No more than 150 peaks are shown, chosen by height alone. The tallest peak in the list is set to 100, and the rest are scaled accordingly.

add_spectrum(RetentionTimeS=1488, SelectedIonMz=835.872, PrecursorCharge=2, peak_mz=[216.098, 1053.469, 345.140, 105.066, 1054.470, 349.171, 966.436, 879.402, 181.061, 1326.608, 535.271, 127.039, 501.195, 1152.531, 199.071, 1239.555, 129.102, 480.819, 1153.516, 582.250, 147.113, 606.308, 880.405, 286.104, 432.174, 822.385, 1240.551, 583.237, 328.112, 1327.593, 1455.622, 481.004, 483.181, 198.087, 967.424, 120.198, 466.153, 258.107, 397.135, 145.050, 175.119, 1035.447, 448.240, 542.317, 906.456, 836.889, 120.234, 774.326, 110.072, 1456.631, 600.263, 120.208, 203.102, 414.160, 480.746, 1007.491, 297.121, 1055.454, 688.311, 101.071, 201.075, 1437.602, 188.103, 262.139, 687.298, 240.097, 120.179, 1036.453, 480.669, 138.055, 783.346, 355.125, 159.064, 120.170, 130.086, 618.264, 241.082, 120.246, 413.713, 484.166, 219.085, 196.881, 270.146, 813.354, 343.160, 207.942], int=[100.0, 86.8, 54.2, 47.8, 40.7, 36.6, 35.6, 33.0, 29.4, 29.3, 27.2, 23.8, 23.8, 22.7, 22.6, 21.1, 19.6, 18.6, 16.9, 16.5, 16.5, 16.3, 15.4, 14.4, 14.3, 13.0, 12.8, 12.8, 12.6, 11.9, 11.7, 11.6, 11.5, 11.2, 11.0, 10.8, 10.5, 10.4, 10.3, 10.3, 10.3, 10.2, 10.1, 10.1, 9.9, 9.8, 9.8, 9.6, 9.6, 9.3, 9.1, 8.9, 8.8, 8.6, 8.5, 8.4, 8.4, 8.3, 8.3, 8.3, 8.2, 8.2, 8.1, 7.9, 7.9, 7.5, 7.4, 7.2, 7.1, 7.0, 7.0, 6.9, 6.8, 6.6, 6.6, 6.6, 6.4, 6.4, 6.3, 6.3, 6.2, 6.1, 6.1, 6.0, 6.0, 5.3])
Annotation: 216.098 -> b2, 1053.469 -> y11, 345.140 -> b3, 1054.470 -> y11 13C, 349.171 -> y3, 966.436 -> y10, 879.402 -> y9, 1326.608 -> y14, 535.271 -> y5, 501.195 -> b5-H2O, 1152.531 -> y12, 199.071 -> b2-NH3, 1239.555 -> y13, 129.102 -> y1-H2O, 147.113 -> y1, 606.308 -> y6, 880.405 -> y9 13C, 432.174 -> b4, 822.385 -> y8, 1240.551 -> y13 13C, 328.112 -> b3-NH3, 198.087 -> b2-H2O, 258.107 -> internal QE, 1035.447 -> y11-H2O, 448.240 -> y4, 774.326 -> b8-H2O, 600.263 -> b6-H2O, 414.160 -> b4-H2O, 101.071 -> imm Q, 188.103 -> a2, 262.139 -> y2, 687.298 -> b7-H2O, 240.097 -> internal QE-H2O, 1036.453 -> y11-H2O 13C, 783.346 -> y16-H2O^2, 130.086 -> y1-NH3
Sequences that fit:
#1 SQESSVSSGSEASVSDK	0.99
Modifications: none | Elemental formula: C64H107N19O33 | Matched intensity: 59% | Protein: Probable peptidyl-tRNA hydrolase 2 (CG1307, O97067) | Residues: 47-63 | Species: Drosophila melanogaster | Observed mass: 1669.729 Da | Peptide ends: one end was not made by the enzyme

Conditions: Source organism: Drosophila melanogaster. enzyme=trypsin. Instrument: Q Exactive; fragmentation: HCD.